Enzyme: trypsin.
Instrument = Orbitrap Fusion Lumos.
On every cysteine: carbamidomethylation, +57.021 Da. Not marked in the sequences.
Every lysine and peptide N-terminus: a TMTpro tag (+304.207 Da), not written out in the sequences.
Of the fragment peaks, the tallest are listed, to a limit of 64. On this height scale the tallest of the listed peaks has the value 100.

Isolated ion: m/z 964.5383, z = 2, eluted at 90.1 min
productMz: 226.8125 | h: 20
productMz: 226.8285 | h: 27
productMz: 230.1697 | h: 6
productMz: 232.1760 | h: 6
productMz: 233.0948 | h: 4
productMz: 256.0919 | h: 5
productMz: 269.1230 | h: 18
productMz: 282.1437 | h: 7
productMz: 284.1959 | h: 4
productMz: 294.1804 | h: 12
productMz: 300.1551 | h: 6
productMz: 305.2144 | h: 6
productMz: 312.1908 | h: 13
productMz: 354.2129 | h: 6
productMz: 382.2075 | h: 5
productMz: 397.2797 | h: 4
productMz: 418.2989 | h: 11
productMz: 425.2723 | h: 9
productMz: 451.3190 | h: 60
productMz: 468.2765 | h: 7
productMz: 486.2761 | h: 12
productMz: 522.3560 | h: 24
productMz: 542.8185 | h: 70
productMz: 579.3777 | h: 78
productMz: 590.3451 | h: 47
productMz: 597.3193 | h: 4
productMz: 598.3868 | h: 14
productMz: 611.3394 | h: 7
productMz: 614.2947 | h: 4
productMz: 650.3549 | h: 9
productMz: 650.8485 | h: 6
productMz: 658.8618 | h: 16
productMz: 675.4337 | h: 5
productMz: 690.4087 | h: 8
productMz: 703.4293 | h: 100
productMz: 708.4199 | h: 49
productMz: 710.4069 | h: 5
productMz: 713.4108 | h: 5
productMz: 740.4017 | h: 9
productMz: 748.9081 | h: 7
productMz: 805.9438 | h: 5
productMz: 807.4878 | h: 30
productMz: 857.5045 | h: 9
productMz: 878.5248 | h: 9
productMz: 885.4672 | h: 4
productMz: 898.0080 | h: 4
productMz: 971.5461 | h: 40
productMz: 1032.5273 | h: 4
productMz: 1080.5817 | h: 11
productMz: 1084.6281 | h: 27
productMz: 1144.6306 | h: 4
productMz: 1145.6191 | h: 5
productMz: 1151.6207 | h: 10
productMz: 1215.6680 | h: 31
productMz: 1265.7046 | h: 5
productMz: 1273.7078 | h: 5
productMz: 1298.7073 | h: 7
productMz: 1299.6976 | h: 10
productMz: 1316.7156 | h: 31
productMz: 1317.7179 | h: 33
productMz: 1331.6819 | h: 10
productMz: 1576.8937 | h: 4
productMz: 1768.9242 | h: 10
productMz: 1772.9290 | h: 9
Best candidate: YELSSFIADFK, 0.90
Modifications: only the fixed ones | Formula: C79[13C]14H140N14[15N]4O25 | Monoisotopic mass: 1927.0588 Da | Error: +1.7 ppm | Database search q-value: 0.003 | Measured neutral mass: 1927.062 Da | Residues whose order the peaks leave open: S4-I7
Fragment ions: 451.3190 [y1], 598.3868 [y2], 713.4108 [y3], 468.2765 [b1], 597.3193 [b2], 710.4069 [b3], 1144.6306 [b7], 1215.6680 [b8], 305.2144 [whole tag]